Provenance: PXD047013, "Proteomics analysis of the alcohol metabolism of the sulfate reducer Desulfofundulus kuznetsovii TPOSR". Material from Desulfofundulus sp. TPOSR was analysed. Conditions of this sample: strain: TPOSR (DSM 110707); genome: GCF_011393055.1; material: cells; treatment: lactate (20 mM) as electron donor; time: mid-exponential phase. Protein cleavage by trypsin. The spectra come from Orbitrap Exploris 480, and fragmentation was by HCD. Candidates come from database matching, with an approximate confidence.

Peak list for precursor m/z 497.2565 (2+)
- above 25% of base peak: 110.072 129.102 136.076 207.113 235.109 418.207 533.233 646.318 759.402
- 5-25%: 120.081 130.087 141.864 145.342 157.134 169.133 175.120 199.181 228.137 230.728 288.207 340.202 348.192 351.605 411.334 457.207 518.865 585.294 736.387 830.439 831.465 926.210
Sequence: YALLDEGGR 99%
Mods: none; Chemical formula: C43H68N12O15; Matched intensity: 65%; Bonds covered: 6 of 8; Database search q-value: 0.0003; Observed mass: 992.498 Da; Order taken from the database: E6-G8
Peak identities:
y1 +R 175.120
y4 +EGG 418.207
y5 +D 533.233
y6 +L 646.318
y7 +L 759.402
y8 +A 830.439
b2 +YA 235.109
b3 +L 348.192
a2 207.113
imm. Y 136.076